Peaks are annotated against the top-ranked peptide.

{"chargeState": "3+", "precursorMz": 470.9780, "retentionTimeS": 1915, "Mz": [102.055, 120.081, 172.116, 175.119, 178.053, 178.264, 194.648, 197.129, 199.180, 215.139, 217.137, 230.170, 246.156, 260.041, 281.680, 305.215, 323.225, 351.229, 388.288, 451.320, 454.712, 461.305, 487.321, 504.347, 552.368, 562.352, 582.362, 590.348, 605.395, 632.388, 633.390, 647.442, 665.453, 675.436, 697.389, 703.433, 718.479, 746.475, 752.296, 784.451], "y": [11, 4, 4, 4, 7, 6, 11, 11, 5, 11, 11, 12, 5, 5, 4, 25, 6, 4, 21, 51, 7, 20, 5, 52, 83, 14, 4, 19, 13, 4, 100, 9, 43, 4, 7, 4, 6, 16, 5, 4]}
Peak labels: [(451.32, "y(1)+"), (552.37, "y(2)+"), (665.45, "y(3)+"), (504.35, "b(2)+"), (633.39, "b(3)+"), (746.48, "b(4)+"), (647.44, "y(3)-H2O+"), (487.32, "b(2)-NH3+"), (605.40, "a(3)+"), (718.48, "a(4)+"), (197.13, "int(LT-H2O)"), (215.14, "int(LT)"), (562.35, "int(K[+304.2071]E)"), (675.44, "int(K[+304.2071]EI)"), (102.06, "immonium E"), (305.22, "cleaved tag")]
Putative peptide: AK[+304.2071]EILTK[+304.2071]
ID confidence: moderate, 70%
Could also be: AK[+304.2071]ELLTK[+304.2071] (very low, 25%)
I/L variants: identical fragment masses.
Precursor neutral mass: 1409.912 Da

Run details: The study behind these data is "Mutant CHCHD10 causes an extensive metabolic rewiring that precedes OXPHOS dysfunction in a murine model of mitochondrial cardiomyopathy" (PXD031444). In terms of species, the sample is from Mus musculus. Experimental condition: material: heart. Digestion was done with trypsin. Fragmentation was carried out by HCD, with Orbitrap Fusion Lumos as the instrument.